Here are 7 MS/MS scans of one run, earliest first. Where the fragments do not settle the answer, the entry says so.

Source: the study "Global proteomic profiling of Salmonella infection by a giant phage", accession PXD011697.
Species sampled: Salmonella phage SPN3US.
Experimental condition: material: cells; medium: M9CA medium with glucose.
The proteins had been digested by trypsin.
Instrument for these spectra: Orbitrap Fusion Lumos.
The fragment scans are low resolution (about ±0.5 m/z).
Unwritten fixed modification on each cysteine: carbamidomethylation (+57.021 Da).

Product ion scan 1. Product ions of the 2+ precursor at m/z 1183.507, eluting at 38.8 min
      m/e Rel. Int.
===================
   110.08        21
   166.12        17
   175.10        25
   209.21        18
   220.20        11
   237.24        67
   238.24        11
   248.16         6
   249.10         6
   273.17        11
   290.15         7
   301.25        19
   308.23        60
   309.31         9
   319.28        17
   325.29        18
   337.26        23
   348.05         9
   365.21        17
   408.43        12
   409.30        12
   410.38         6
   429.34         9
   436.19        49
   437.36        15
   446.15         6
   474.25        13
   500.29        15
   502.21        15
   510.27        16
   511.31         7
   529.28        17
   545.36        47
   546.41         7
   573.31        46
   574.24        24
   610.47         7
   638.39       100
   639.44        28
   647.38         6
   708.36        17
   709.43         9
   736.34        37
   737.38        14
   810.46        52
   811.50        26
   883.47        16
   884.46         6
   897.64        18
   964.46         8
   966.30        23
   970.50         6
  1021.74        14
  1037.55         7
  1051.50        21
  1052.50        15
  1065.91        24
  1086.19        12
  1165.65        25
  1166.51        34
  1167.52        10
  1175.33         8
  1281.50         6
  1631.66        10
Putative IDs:
  VHAQHYFSDDN[Ammonia-loss]GSDGDKTYAR - favoured
Peak assignments:
175.10,y1
409.30,y3
510.27,y4
638.39,y5
810.46,y7
1166.51,y11
1281.50,y12
897.64,y16 2+
237.24,b2
308.23,b3
436.19,b4
573.31,b5
736.34,b6
883.47,b7
970.50,b8
1051.50,y10-H2O
290.15,b3-H2O
209.21,a2
545.36,a5
708.36,a6
110.08,immonium H
437.36,b4 isotope
511.31,y4 isotope
639.44,y5 isotope
737.38,b6 isotope
811.50,y7 isotope
884.46,b7 isotope
1167.52,y11 isotope

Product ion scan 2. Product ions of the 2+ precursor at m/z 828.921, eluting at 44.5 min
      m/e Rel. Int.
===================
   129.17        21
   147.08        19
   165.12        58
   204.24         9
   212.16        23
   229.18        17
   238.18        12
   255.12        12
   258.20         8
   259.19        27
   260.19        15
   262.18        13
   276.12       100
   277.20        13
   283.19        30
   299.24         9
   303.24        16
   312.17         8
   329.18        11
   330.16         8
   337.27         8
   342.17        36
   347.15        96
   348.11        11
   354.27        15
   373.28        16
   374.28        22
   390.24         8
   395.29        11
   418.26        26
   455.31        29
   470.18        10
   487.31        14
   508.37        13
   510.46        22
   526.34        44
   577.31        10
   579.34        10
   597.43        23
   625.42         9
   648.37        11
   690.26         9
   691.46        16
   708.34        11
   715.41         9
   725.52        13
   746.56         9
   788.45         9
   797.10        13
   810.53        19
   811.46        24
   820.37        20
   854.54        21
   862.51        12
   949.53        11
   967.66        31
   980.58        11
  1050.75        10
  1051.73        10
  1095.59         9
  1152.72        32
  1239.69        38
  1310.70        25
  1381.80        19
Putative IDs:
  M[Oxidation]QAASGQLQ[Deamidated]QSHLLK - probable
Peak assignments:
147.08,y1
373.28,y3
510.46,y4
597.43,y5
725.52,y6
854.54,y7
967.66,y8
1095.59,y9
1152.72,y10
1239.69,y11
1310.70,y12
1381.80,y13
691.46,y13 2+
276.12,b2
347.15,b3
418.26,b4
690.26,b7
129.17,y1-H2O
258.20,b2-H2O
259.19,b2-NH3
329.18,b3-H2O
487.31,b5-H2O
390.24,a4

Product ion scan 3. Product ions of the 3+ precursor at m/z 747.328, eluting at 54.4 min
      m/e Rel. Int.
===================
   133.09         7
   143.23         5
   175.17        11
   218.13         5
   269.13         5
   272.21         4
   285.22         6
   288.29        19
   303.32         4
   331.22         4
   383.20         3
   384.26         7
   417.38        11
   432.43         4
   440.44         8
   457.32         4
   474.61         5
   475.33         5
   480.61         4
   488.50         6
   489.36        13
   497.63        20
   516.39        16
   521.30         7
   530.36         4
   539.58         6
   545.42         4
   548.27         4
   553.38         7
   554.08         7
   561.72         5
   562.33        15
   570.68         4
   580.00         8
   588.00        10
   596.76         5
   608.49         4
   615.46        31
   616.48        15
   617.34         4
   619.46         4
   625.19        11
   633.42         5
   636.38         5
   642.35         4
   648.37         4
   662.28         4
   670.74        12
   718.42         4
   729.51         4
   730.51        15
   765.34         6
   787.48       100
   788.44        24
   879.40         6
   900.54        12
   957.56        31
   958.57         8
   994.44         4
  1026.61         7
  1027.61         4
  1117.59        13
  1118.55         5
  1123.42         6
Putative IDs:
  M[Oxidation]HVHDENN[Deamidated]ECGIGDVVEIR - favoured
  M[Oxidation]HVHDEN[Deamidated]NECGIGDVVEIR - outside chance
The fragments leave the site open.
Peak assignments for the leading candidate:
175.17,y1
288.29,y2
417.38,y3
516.39,y4
615.46,y5
730.51,y6
787.48,y7
900.54,y8
957.56,y9
1117.59,y10
285.22,b2
143.23,b2 2+
384.26,b3
521.30,b4
636.38,b5
765.34,b6
383.20,b6 2+
879.40,b7
994.44,b8
497.63,b8 2+
1123.42,b9
562.33,b9 2+
642.35,b10 2+
670.74,b11 2+
616.48,y5 isotope
788.44,y7 isotope
958.57,y9 isotope
1118.55,y10 isotope

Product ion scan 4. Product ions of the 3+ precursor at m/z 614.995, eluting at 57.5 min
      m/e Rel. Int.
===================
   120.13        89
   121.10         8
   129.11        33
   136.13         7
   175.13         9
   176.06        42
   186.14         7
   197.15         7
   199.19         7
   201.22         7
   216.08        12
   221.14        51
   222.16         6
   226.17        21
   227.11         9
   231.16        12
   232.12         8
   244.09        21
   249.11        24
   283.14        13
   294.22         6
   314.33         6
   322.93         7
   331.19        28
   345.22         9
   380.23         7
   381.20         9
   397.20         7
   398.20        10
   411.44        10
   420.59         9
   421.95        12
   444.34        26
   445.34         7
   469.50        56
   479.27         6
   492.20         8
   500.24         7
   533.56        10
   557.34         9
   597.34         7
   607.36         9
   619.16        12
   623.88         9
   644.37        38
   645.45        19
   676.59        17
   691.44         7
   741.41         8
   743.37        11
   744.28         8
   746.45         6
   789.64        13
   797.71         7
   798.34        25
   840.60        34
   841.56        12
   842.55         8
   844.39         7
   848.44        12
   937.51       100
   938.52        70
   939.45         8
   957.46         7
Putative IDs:
  FTNEN[Deamidated]GNKPPVSLIVGR - favoured
  FTNENGN[Deamidated]KPPVSLIVGR - outside chance
The fragments leave the site open.
Peak assignments for the leading candidate:
175.13,y1
232.12,y2
331.19,y3
444.34,y4
557.34,y5
644.37,y6
322.93,y6 2+
743.37,y7
840.60,y8
937.51,y9
469.50,y9 2+
533.56,y10 2+
619.16,y12 2+
676.59,y13 2+
848.44,y16 2+
249.11,b2
492.20,b4
607.36,b5
231.16,b2-H2O
345.22,b3-H2O
691.44,b13-H2O 2+
221.14,a2
120.13,immonium F
445.34,y4 isotope
645.45,y6 isotope
841.56,y8 isotope
938.52,y9 isotope

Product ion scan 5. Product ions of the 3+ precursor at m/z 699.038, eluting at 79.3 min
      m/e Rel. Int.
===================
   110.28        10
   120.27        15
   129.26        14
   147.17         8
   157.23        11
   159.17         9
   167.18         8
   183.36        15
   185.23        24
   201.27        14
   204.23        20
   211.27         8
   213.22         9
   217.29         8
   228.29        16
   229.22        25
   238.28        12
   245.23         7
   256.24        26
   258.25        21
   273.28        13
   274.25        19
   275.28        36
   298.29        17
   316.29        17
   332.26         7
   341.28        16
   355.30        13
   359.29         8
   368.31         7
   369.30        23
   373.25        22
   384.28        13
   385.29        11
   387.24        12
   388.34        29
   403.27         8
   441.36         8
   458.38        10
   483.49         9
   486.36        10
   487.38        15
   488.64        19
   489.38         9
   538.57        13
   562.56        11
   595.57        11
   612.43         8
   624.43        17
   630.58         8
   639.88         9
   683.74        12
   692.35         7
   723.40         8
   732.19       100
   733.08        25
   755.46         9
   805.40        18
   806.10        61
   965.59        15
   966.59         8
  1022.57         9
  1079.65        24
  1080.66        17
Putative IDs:
  LN[Deamidated]SAVFPSAQGGPLMHVIAGK - secure
Peak assignments:
147.17,y1
204.23,y2
275.28,y3
388.34,y4
487.38,y5
624.43,y6
755.46,y7
965.59,y9
483.49,y9 2+
1022.57,y10
1079.65,y11
403.27,y12 3+
639.88,y13 2+
683.74,y14 2+
732.19,y15 2+
488.64,y15 3+
229.22,b2
316.29,b3
387.24,b4
486.36,b5
258.25,y3-NH3
211.27,b2-H2O
298.29,b3-H2O
369.30,b4-H2O
201.27,a2
359.29,a4
458.38,a5
110.28,immonium H
120.27,immonium F
966.59,y9 isotope
1080.66,y11 isotope

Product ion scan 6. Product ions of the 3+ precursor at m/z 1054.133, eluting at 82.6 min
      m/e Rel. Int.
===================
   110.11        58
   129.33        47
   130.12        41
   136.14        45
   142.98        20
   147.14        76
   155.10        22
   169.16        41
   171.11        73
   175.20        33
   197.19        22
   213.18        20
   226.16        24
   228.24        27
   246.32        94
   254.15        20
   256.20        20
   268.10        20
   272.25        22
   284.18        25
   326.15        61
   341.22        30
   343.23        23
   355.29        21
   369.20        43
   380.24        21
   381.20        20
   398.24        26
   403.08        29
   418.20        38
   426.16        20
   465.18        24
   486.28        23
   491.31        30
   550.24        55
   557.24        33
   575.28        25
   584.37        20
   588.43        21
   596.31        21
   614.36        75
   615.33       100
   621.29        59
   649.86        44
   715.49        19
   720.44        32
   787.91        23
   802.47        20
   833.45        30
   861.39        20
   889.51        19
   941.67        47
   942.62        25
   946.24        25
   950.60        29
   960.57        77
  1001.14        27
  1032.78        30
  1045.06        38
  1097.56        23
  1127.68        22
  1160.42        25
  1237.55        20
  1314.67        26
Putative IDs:
  CMQ[Ammonia-loss]M[Oxidation]AMHGVDTPIDYLNSHGTSTPVGDVK - favoured
  CM[Oxidation]Q[Ammonia-loss]MAMHGVDTPIDYLNSHGTSTPVGDVK - outside chance
The fragments leave the site open.
Peak assignments for the leading candidate:
147.14,y1
246.32,y2
418.20,y4
614.36,y6
715.49,y7
802.47,y8
960.57,y10
1097.56,y11
649.86,y13 2+
787.91,y15 2+
950.60,y18 2+
403.08,b3
550.24,b4
621.29,b5
889.51,b7
946.24,b8
1160.42,b10
1032.78,b18 2+
228.24,y2-H2O
343.23,y3-H2O
1127.68,y22-H2O 2+
861.39,a7
1001.14,y19 2+ or y28 3+
110.11,immonium H
136.14,immonium Y

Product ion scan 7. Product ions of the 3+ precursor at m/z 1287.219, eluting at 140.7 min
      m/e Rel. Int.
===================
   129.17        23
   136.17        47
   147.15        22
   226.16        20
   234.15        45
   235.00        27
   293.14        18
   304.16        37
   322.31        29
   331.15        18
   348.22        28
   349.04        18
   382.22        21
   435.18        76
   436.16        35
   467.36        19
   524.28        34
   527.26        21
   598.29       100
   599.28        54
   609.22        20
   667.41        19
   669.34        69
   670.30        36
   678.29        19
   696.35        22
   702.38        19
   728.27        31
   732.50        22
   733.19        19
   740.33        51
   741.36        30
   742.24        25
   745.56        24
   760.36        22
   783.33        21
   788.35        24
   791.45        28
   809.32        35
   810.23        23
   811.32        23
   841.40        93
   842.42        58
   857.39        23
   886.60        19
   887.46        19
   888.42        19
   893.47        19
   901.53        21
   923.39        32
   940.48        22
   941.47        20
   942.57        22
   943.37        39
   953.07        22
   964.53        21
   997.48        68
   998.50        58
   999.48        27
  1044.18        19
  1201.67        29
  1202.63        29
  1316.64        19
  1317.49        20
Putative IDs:
  NQDNHSINSQN[Deamidated]GDGVGYTMAYEFDGFGVTAAYSNSK - favoured
  NQDNHSINSQ[Deamidated]NGDGVGYTMAYEFDGFGVTAAYSNSK - outside chance
The fragments leave the site open.
Peak assignments for the leading candidate:
147.15,y1
234.15,y2
348.22,y3
435.18,y4
598.29,y5
669.34,y6
740.33,y7
841.40,y8
940.48,y9
997.48,y10
1201.67,y12
1316.64,y13
732.50,y14 2+
609.22,b5
696.35,b6
809.32,b7
923.39,b8
791.45,b15 2+
901.53,b17 2+
129.17,y1-H2O
331.15,y3-NH3
226.16,b2-NH3
678.29,b6-H2O
136.17,immonium Y
670.30,y6 isotope
741.36,y7 isotope
810.23,b7 isotope
842.42,y8 isotope